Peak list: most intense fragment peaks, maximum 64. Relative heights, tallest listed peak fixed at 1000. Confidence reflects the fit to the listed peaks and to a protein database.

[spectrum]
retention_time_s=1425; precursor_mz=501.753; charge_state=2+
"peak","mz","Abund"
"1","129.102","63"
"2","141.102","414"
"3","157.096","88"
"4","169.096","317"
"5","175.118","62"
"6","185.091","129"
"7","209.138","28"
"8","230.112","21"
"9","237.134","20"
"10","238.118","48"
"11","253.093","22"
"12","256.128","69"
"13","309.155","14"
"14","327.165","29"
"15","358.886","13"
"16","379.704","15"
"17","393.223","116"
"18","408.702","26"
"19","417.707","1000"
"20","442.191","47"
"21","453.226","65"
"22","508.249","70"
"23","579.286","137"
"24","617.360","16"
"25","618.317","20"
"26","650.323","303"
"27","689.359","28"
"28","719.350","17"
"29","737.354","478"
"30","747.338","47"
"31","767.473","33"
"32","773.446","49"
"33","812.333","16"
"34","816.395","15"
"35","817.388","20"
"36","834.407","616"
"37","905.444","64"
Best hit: PAPSAADFAR [0.99]
PTMs: none; Formula: C44H67N13O14; Theoretical neutral mass: 1001.4930 Da; Matched intensity: 92%; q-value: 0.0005; Source protein: Putative succinate-semialdehyde dehydrogenase [NADP(+)] (gabD2, A0R4Q0); Position in protein: 2-11; Order taken from the database: F8-A9
Fragment ions:
ion	m/z
y8(2+)	417.71
y8	834.41
y7	737.35
a2	141.10
b2	169.10
y6	650.32
y5	579.29
internal-PS	185.09
y3	393.22
internal-PS-CO	157.10
y4	508.25
internal-APS	256.13
y9(2+)	453.23
y9	905.44
y1	175.12
internal-APS-H2O	238.12
internal-PSAAD	442.19
internal-APSA	327.17
y8-H2O(2+)	408.70
internal-SAA	230.11
y8-NH3	817.39
y7-H2O	719.35
y8-H2O	816.40

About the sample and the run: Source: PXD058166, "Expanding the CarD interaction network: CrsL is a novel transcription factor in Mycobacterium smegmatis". Sample from Mycolicibacterium smegmatis. Proteolytic enzyme: trypsin. Acquisition: HCD on Orbitrap Fusion Lumos.